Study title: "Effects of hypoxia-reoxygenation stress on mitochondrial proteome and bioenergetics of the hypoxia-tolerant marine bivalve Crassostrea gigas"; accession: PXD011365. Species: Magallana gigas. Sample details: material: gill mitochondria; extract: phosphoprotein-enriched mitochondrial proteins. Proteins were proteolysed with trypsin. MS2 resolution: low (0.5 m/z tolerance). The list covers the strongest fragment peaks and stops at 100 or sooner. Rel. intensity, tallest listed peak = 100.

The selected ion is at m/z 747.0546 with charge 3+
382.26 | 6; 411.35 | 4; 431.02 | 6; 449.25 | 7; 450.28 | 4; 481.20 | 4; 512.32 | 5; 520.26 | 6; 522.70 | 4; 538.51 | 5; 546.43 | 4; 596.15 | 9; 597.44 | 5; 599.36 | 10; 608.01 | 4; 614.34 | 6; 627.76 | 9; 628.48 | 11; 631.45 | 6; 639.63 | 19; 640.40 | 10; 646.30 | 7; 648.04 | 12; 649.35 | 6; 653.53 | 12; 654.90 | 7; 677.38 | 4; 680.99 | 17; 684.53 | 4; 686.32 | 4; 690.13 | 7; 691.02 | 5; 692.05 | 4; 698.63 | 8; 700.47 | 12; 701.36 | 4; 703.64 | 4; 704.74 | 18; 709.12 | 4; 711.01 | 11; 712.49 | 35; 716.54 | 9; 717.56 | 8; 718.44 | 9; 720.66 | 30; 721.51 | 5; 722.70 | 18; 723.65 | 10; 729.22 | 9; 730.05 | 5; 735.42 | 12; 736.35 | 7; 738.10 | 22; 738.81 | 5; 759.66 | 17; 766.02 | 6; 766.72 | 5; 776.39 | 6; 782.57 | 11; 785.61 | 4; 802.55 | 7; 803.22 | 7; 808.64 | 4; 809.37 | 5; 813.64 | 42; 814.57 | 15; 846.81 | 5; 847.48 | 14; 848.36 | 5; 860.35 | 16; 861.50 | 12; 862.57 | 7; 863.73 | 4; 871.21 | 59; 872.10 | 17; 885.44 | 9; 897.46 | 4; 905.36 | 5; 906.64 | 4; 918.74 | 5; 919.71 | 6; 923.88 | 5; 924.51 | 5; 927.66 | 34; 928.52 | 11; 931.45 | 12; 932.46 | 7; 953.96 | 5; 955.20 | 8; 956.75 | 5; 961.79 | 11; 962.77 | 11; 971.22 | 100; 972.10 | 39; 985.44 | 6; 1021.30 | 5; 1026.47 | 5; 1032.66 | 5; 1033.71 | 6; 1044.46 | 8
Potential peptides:
1. GAAVSLDGEGKPIIAC(+57.02)TSTVHR 99%
PTMs: carbamidomethylation on C16 | Molecular formula: C94H159N29O32S | Error: -0.3 ppm | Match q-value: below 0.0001 | Order not fixed by the main ion series: G1-A3, G8-E9, G10-K11, P12-I13, V20-R22
Peaks accounted for: 971.22 y18++; 871.21 y16++; 813.64 y15++; 927.66 y17++; 720.66 y13++; 680.99 y19+++; 860.35 y7+; 700.47 y6+; 931.45 y8+; 599.36 y5+; 627.76 y11++; 1044.46 y9+; 932.46 y8+ M+1; 985.44 b11+; 614.34 b7+; 512.32 y4+; 411.35 y3+; 701.36 y6+ M+1